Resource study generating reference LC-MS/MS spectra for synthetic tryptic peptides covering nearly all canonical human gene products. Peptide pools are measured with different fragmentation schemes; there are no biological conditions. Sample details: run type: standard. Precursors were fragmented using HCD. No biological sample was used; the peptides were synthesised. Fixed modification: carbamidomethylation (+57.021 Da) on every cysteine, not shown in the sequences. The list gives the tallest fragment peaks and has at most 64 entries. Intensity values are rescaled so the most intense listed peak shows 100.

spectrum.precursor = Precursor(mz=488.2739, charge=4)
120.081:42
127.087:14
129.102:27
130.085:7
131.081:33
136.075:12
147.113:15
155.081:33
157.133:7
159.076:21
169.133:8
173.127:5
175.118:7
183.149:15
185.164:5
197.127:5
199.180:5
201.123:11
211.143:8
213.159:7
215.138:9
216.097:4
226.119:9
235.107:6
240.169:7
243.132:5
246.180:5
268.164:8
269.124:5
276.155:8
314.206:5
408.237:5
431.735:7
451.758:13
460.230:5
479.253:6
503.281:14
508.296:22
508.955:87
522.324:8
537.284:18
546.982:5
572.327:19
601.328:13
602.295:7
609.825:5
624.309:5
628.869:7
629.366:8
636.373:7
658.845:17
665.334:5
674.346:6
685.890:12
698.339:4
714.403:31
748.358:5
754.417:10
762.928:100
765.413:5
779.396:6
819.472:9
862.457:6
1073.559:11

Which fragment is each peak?
175.118 → y1 +R
408.237 → y6++
451.758 → y7++ +S
508.296 → y8++ +L
572.327 → y9++ +Q
628.869 → y10++ +L
685.890 → y11++ +N
714.403 → y12++ +G
762.928 → y13++ +P
508.955 → y13+++
819.472 → y14++ +L
159.076 → b2 +SA
216.097 → b3 +G
754.417 → b15-H2O++
131.081 → a2
127.087 → GP-CO internal
155.081 → GP internal
173.127 → LS-CO internal
183.149 → PL-CO internal
201.123 → LS internal
211.143 → PL internal
226.119 → AGP internal
268.164 → GPL internal
269.124 → PGN internal
629.366 → y10++ isotope

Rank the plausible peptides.
SAGPLPGNLQLSHRPHLR (almost certain)

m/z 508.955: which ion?
The signal at m/z 508.955 is annotated y13+++: the last 13 residues (PGNLQLSHRPHLR), charge 3+.

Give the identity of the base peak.
The peak at m/z 762.928 is the ion y13++, which here means the last 13 residues (PGNLQLSHRPHLR), charge 2+.